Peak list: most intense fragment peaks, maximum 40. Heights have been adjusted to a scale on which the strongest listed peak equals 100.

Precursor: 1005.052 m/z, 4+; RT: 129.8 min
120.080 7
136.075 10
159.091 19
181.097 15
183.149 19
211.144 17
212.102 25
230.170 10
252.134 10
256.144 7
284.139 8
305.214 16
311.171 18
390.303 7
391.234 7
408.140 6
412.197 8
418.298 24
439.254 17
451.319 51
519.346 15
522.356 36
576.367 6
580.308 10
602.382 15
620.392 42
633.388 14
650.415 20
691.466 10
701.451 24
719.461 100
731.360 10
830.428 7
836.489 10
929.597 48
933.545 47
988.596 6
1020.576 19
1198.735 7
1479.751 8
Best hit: (tmtpro)-ITTVPLPTAPNVPIIDYEVSISGEWSPWQAK(tmtpro)
Conf.: very likely
Other candidates: none
Explained intensity: 91%
Source protein: Cytoplasmic dynein 1 heavy chain 1 (Dync1h1, Q9JHU4)
Observed mass: 4016.179 Da
Residues the ladder does not order: P5-L6, P7-A9, P10-I21, S22-W25
Annotated peaks:
mz,ion
451.319,y1
522.356,y2
650.415,y3
836.489,y4
933.545,y5
1020.576,y6
1479.751,y10
418.298,b1
519.346,b2
620.392,b3
719.461,b4
929.597,b6
1198.735,b9
633.388,y3-NH3
602.382,b3-H2O
701.451,b4-H2O
390.303,a1
691.466,a4
183.149,internal-PL-CO
211.144,internal-PL
212.102,internal-PN
256.144,internal-PW-CO
284.139,internal-PW
311.171,internal-PNV
408.140,internal-DYE
412.197,internal-PWQ
439.254,internal-PIID
580.308,internal-PTAPNV
731.360,internal-PIIDYE
136.075,Imm-Y
159.091,Imm-W
305.214,intact tag

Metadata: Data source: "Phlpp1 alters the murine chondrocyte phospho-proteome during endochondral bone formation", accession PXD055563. Sample organism: Mus musculus. The proteins underwent trypsin digestion. Tandem mass spectra were obtained on Orbitrap Fusion Lumos.